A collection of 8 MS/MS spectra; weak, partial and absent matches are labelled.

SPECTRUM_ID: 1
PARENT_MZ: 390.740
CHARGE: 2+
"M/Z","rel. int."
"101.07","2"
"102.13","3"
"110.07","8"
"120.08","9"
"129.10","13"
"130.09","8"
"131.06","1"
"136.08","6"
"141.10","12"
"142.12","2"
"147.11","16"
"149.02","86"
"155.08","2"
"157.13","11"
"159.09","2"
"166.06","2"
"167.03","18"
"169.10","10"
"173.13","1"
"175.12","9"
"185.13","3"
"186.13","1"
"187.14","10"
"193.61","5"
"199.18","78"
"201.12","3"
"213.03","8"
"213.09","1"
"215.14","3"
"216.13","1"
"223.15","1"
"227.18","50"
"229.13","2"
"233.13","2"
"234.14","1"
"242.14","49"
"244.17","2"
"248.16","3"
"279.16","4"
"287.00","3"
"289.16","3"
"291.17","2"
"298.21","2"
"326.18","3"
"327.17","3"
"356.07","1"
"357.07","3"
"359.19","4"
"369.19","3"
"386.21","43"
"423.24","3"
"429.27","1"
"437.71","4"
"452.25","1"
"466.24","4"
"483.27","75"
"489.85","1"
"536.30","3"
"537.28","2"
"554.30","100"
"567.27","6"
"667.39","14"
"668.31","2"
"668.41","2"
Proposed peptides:
1. ILAPPGGR - fairly high
Cleavages seen: 6 of 7
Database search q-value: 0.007
Assignments:
  554.30 y6
  199.18 a2
  483.27 y5
  227.18 b2
  242.14 y5^2
  386.21 y4
  667.39 y7
  141.10 int. AP-CO
  157.13 int. LA-CO
  169.10 int. AP
  175.12 y1
  193.61 y4^2
  466.24 y5-NH3
  185.13 int. LA
  369.19 y4-NH3
  289.16 y3
  537.28 y6-NH3
  298.21 b3
  155.08 int. PG

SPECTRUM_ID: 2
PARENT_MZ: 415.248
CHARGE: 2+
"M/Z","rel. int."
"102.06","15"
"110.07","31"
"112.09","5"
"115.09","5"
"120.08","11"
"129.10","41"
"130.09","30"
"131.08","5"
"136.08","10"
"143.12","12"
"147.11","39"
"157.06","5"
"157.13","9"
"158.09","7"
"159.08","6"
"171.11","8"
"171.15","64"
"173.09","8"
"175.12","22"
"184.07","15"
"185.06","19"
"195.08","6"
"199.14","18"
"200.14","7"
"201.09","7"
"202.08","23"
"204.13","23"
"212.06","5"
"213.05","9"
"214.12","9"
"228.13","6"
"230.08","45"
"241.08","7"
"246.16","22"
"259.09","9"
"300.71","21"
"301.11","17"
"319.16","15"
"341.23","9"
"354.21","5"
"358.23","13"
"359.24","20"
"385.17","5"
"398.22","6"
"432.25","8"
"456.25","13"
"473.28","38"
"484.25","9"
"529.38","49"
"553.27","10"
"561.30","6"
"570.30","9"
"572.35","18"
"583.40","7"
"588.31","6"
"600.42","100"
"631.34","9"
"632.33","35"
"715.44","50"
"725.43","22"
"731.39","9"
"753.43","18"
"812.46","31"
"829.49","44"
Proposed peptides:
1. NDALRIK - medium
Assignments:
  600.42 y5
  715.44 y6
  529.38 y4
  230.08 b2
  829.49 precursor
  129.10 y1-H2O
  147.11 y1
  130.09 y1-NH3
  202.08 a2
  300.71 y5^2
  301.11 b3
  358.23 y6^2
  456.25 int. DALR
  553.27 b5-NH3
  570.30 b5
  213.05 b2-NH3
  341.23 int. ALR
  583.40 y5-NH3
  212.06 b2-H2O
  112.09 imm. R-NH3

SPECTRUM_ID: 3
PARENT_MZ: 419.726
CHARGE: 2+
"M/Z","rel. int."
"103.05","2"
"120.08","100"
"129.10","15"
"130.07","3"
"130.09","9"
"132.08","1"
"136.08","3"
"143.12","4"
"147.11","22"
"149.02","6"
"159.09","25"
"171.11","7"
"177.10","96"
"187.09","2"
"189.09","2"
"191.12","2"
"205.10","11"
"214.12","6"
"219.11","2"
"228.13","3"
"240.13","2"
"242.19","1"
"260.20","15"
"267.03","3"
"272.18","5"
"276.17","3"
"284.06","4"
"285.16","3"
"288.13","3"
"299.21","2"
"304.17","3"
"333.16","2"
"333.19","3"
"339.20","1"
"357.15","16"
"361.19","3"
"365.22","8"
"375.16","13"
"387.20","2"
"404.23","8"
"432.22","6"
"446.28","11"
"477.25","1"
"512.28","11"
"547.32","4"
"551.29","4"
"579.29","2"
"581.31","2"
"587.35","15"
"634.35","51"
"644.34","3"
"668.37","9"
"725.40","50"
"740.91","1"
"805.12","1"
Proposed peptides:
1. GFSTWLK - fairly high
Cleavages seen: 5 of 6
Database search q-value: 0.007
Assignments:
  120.08 imm. F
  177.10 a2
  634.35 y5
  159.09 imm. W
  147.11 y1
  129.10 y1-H2O
  260.20 y2
  375.16 b4-H2O
  205.10 b2
  446.28 y3
  130.09 y1-NH3
  547.32 y4
  288.13 int. TW
  187.09 b2-H2O
  189.09 int. ST
  242.19 y2-H2O

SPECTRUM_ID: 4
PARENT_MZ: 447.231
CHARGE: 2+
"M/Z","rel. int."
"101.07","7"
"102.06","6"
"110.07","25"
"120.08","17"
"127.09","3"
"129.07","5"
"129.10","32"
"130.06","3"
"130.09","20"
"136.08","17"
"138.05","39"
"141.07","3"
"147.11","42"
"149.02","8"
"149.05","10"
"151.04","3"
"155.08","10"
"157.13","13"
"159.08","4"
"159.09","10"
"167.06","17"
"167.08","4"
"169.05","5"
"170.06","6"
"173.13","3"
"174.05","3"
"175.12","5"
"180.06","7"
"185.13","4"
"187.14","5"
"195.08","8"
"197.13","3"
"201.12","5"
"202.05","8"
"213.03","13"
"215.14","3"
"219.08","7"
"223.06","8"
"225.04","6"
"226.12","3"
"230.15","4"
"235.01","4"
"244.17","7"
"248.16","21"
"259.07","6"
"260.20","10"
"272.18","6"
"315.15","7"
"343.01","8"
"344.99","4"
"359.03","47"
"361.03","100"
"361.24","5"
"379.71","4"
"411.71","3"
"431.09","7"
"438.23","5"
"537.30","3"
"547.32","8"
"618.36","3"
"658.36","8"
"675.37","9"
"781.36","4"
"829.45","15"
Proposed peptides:
1. AM[Oxidation]QWITK - fairly high
Cleavages seen: 6 of 6
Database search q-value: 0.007
Assignments:
  147.11 y1
  129.10 y1-H2O
  248.16 y2
  130.09 y1-NH3
  155.08 b2-CH4SO
  159.09 imm. W
  547.32 y4
  658.36 y5-NH3
  101.07 imm. Q
  219.08 b2
  361.24 y3
  438.23 precursor-H2O^2
  379.71 y6-CH4SO^2
  230.15 y2-H2O
  411.71 y6^2

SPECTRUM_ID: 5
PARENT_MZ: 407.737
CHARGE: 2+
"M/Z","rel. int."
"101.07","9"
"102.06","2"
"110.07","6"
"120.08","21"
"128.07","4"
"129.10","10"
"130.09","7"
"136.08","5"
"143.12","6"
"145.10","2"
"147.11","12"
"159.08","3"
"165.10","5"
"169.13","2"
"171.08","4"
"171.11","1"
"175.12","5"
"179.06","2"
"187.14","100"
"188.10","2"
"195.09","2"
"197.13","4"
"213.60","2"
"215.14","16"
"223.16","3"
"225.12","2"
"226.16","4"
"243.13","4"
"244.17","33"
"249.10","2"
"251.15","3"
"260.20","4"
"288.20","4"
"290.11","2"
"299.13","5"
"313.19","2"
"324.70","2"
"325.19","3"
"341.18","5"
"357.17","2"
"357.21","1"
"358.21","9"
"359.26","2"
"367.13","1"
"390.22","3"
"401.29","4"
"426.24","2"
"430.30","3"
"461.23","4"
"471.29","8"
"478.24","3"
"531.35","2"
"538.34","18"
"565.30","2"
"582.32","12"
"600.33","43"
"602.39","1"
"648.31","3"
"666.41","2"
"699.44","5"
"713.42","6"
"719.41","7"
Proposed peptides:
1. TLEINPK - high
Cleavages seen: 6 of 6
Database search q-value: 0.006
Assignments:
  187.14 a2
  600.33 y5
  244.17 y2
  215.14 b2
  147.11 y1
  582.32 y5-H2O
  129.10 y1-H2O
  358.21 y3
  471.29 y4
  130.09 y1-NH3
  713.42 y6
  341.18 y3-NH3
  226.16 y2-H2O
  197.13 b2-H2O
  243.13 int. LE
  225.12 int. LE-H2O
  102.06 imm. E
  357.17 int. EIN
  357.21 y6^2

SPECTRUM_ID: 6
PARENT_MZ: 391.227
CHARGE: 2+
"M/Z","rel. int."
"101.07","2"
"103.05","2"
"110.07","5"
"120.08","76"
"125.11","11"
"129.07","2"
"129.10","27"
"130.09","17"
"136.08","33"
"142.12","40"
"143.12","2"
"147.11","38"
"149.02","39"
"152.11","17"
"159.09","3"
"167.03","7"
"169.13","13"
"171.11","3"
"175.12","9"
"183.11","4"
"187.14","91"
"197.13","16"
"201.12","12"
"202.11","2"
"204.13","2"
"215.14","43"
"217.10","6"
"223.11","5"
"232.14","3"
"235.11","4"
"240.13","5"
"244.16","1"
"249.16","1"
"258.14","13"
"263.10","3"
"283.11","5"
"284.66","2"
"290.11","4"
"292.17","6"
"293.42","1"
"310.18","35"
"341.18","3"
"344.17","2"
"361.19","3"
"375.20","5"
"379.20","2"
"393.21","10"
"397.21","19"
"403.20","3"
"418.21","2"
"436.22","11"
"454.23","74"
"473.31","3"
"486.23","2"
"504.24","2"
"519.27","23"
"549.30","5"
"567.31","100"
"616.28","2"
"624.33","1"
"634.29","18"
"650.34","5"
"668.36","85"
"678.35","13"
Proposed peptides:
1. LTIGSYK - high
Cleavages seen: 6 of 6
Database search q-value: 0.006
Assignments:
  567.31 y5
  187.14 a2
  668.36 y6
  454.23 y4
  215.14 b2
  147.11 y1
  310.18 y2
  136.08 imm. Y
  129.10 y1-H2O
  397.21 y3
  130.09 y1-NH3
  197.13 b2-H2O
  258.14 int. IGS
  436.22 y4-H2O
  292.17 y2-H2O
  240.13 int. IGS-H2O
  549.30 y5-H2O
  171.11 int. IG
  143.12 int. IG-CO
  379.20 y3-H2O

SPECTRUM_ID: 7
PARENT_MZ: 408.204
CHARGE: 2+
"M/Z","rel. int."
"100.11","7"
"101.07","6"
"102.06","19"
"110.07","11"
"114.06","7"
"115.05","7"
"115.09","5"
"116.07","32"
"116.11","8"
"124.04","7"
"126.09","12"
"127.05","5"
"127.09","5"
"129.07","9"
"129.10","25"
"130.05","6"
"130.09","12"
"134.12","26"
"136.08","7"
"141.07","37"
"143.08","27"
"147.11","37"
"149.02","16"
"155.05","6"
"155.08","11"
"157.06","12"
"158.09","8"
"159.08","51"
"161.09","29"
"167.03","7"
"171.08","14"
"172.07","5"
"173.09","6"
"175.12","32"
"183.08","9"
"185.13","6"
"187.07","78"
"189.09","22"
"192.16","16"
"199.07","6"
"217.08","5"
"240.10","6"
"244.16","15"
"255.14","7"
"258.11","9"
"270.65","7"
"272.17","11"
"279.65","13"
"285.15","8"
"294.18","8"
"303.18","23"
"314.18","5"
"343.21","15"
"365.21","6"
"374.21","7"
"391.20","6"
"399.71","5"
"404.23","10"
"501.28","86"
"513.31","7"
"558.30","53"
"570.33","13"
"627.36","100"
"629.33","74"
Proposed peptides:
1. GEAGPTGAR - fairly high
Cleavages seen: 6 of 8
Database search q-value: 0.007
Assignments:
  501.28 y5
  187.07 b2
  629.33 y7
  558.30 y6
  159.08 a2
  175.12 y1
  303.18 y3
  102.06 imm. E
  279.65 y6^2
  404.23 y4
  258.11 b3
  158.09 y1-NH3
  270.65 y6-H2O^2
  240.10 b3-H2O

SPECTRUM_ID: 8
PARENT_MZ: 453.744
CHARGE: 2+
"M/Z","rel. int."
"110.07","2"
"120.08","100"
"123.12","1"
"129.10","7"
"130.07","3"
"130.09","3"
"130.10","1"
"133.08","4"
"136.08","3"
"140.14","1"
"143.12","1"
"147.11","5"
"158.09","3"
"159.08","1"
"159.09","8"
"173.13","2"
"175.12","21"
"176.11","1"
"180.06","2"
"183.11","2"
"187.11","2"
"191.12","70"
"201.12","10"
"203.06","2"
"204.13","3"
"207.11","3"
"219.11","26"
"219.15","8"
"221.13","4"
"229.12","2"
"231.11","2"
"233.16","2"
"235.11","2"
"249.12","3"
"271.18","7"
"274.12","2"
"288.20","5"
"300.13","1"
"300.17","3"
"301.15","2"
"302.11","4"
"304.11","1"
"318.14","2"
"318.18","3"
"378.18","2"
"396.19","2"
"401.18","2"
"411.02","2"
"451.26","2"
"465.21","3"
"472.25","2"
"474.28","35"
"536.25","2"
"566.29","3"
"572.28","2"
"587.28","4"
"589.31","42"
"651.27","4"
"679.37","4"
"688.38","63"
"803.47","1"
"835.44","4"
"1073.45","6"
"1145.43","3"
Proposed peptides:
1. AFVDWLR - fairly high
Cleavages seen: 6 of 6
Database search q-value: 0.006
Assignments:
  120.08 imm. F
  191.12 a2
  688.38 y5
  589.31 y4
  474.28 y3
  219.11 b2
  175.12 y1
  159.09 imm. W
  271.18 y2-NH3
  288.20 y2
  835.44 y6
  302.11 int. DW
  158.09 y1-NH3
  300.17 b3-H2O
  318.18 b3
  572.28 y4-NH3
  274.12 int. DW-CO
  401.18 int. VDW

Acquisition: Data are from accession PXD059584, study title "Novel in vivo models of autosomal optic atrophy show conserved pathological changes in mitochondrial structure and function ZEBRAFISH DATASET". The specimen is from Danio rerio. The sample: material: larval heads. Proteins were subjected to digestion with trypsin. The measurements were made on Q Exactive. Fragment m/z values are singly charged equivalents where a charge could be assigned, and as recorded otherwise.